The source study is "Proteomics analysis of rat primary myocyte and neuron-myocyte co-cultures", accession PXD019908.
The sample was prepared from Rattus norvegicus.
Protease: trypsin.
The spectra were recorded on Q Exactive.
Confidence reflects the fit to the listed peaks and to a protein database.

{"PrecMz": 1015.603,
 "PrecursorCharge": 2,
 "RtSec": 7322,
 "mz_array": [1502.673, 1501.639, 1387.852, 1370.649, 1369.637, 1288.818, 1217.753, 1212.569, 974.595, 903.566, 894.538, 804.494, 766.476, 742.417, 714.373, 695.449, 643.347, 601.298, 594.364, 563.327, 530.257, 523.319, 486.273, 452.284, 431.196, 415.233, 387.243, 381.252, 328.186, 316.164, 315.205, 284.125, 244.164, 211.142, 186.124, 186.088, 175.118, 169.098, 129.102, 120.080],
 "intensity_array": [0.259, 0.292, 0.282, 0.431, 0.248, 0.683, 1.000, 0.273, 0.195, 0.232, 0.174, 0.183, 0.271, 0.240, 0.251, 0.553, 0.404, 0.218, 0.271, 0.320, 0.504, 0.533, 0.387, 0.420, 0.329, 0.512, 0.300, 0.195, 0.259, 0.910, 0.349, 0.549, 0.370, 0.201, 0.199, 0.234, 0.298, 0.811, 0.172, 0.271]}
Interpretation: LVDPAFVAPLLQAPALVAPK, probability 90%
Modifications: none | Chemical formula: C98H160N22O24 | Calculated monoisotopic mass: 2029.1976 Da | Backbone bonds with an ion: 9 of 19 | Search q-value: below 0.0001 | Observed mass: 2029.191 Da | Order not fixed by the main ion series: L1-D3, P4-F6, P9-L11, P14-V17, P19-K20
Peak annotations: 120.080 imm F | 129.102 y1-H2O | 244.164 y2 | 284.125 int(DPA) | 315.205 y3 | 316.164 int(PAF) | 328.186 b3 | 415.233 int(PAFV) | 452.284 int(PLLQ) | 486.273 int(PAFVA) | 523.319 int(PLLQA) | 643.347 b6 | 695.449 y7 | 742.417 b7 | 766.476 y8 | 894.538 y9 | 1217.753 y12 | 1288.818 y13 | 1387.852 y14